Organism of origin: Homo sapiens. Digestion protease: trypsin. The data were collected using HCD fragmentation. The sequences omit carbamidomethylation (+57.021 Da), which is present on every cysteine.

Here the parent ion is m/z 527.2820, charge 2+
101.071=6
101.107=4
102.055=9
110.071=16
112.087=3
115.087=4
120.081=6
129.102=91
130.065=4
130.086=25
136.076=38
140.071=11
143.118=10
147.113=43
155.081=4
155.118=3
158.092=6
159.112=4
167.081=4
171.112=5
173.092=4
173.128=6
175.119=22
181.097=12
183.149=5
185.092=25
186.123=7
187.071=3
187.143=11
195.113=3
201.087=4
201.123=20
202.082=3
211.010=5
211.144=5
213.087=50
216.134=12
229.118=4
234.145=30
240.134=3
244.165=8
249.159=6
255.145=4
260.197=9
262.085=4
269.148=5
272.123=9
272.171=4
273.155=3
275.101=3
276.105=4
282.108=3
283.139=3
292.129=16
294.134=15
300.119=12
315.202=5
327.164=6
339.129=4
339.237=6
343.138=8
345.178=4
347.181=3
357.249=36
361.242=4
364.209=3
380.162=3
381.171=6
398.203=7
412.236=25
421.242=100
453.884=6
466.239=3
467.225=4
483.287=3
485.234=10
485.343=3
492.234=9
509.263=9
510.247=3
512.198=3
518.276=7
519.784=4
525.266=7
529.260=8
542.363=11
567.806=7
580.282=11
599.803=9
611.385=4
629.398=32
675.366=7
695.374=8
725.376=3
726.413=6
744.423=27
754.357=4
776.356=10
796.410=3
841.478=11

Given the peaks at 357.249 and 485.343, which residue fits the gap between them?
The difference is 128.094, which corresponds to lysine (K), residue mass 128.095.

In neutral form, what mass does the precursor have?
M = (m/z − 1.00728) × 2 = 1052.549 Da.

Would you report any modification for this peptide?
Yes, the peptide bears cyclisation to pyroglutamate on the N-terminus.

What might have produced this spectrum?
1) (pyro)-QTPDSGKPLK | firm

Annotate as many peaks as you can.
- Q immonium, 101.071
- K immonium, 101.107
- y1-18, 129.102
- y1-17, 130.086
- y1, 147.113
- int PL-28, 183.149
- a2, 185.092
- int GK, 186.123
- int PL, 211.144
- b2, 213.087
- int SGK-18, 255.145
- y2, 260.197
- int SGK, 273.155
- int PDS-18, 282.108
- b3-18, 292.129
- int PDS, 300.119
- y6^2+, 315.202
- y3-18, 339.237
- y3, 357.249
- y8-18^2+, 412.236
- y8^2+, 421.242
- int PDSGK, 485.234
- y4, 485.343
- b5, 512.198
- prec-18^2+, 518.276
- y5, 542.363
- y6-18, 611.385
- y6, 629.398
- y7-18, 726.413
- y7, 744.423
- b8-18, 776.356
- y8, 841.478

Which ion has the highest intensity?
The ion y8^2+ gives the peak at m/z 421.242; it corresponds to the last 8 residues (PDSGKPLK), charge 2+.

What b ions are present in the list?
b2 and b5.